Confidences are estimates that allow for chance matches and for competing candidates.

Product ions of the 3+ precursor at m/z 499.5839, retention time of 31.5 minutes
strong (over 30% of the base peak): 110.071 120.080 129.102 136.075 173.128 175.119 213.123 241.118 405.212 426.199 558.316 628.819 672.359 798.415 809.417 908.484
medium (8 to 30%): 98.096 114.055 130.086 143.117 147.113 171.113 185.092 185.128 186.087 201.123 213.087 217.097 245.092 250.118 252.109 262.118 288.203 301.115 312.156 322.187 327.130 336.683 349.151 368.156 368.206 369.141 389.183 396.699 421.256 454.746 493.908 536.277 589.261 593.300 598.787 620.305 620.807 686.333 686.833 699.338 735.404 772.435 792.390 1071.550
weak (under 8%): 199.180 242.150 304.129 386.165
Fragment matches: 98.096 is a1 | 110.071 is H immonium | 120.080 is F immonium | 136.075 is Y immonium | 175.119 is y1 | 186.087 is internal AN | 213.123 is a2 | 241.118 is b2 | 252.109 is internal HN | 301.115 is internal DAN | 312.156 is b3 | 322.187 is y2 | 336.683 is y5^2+ | 349.151 is internal ANY | 396.699 is y6-NH3^2+ | 405.212 is y6^2+ | 421.256 is y3 | 426.199 is b4 | 454.746 is y7^2+ | 493.908 is prec-NH3^3+ | 536.277 is y8^2+ | 558.316 is y4 | 589.261 is b5 | 593.300 is y9^2+ | 620.305 is y10-NH3^2+ | 620.807 is y10-NH3^2+ iso1 | 628.819 is y10^2+ | 672.359 is y5 | 686.333 is y11^2+ | 686.833 is y11^2+ iso1 | 792.390 is y6-NH3 | 809.417 is y6 | 908.484 is y7 | 1071.550 is y8
Proposed peptides: {"[+26.0157]-VDANYVHNHVFR": "85%", "something else": "15%"}
Modified residues: an acetaldehyde adduct on the N-terminus; Theoretical neutral mass: 1495.7320 Da; Intensity explained: 71%; Bond coverage: 11 of 11; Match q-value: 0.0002; Measured neutral mass: 1495.730 Da; Order not shown by the fragments: none

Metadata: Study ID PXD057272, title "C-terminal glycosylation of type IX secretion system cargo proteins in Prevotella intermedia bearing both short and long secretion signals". Sampled organism(s): Prevotella intermedia ATCC 25611 = DSM 20706. Digestion protease: trypsin. Data were collected on Orbitrap Fusion Lumos.